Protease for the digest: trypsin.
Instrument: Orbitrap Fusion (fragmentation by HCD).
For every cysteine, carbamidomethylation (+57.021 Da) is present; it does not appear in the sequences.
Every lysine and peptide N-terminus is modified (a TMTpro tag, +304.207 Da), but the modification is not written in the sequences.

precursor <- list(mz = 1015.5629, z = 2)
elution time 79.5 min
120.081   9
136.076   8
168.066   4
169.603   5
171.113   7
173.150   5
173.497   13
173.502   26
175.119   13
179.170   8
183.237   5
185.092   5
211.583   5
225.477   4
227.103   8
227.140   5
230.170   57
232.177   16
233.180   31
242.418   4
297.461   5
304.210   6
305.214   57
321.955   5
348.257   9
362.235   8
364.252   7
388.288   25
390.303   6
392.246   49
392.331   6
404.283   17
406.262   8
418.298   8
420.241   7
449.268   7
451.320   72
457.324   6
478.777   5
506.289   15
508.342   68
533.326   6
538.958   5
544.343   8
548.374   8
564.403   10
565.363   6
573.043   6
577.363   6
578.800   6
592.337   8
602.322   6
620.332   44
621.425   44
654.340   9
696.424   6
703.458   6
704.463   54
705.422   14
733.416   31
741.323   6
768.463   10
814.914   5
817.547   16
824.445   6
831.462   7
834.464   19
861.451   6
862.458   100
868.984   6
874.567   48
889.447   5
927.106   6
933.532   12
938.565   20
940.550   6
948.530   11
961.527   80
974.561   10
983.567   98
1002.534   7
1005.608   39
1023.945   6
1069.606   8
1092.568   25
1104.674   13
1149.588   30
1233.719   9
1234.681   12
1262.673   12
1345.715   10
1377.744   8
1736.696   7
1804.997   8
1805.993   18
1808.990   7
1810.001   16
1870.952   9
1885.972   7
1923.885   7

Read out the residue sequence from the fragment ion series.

For the precursor at m/z 1015.5629 in charge state 2+, the neutral mass is 2029.111 Da.

y ions: C-terminus first, starting mass water plus a proton (19.018):
y1 451.320: +432.302 = K(+304.21)
y2 508.342: +57.022 = G
y3 621.425: +113.083 = L/I
y4 768.463: +147.038 = M(+15.99)
y6 938.565: +170.102 = perhaps A + V, or G + L/I (order unknown)
y7 1069.606: +131.041 = M
Going from the last y ion to the whole peptide (MH+): 960.51 = unidentified residues

b series (read from the N-terminus; start 1.007, a proton):
b1 392.246: +391.239 = S with the terminal +304.21
b2 449.268: +57.022 = G
b3 506.289: +57.021 = G
b4 620.332: +114.043 = N
b5 733.416: +113.084 = L/I
b6 862.458: +129.042 = E
b7 961.527: +99.069 = V
b8 1092.568: +131.041 = M
b9 1149.588: +57.020 = G
b10 1262.673: +113.085 = L/I

Peptide match SGGNLEVMGLM(+15.99)LGK; calc. mass 2029.120 Da. Telling L from I takes more than these masses.

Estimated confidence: almost certain, 99%
Ions assigned:
mz,ion
305.214,tag ion
364.252,a_1
392.246,b_1
449.268,b_2
451.320,y_1
506.289,b_3
508.342,y_2
592.337,a_4
602.322,b_4-H2O
620.332,b_4
621.425,y_3
704.463,y_4-CH4SO
705.422,a_5
733.416,b_5
768.463,y_4
817.547,y_5-CH4SO
834.464,a_6
862.458,b_6
874.567,y_6-CH4SO
933.532,a_7
938.565,y_6
961.527,b_7
983.567,parent-CH4SO^2+
1005.608,y_7-CH4SO
1069.606,y_7
1092.568,b_8
1104.674,y_8-CH4SO
1149.588,b_9
1233.719,y_9-CH4SO
1234.681,a_10
1262.673,b_10
1345.715,b_11-CH4SO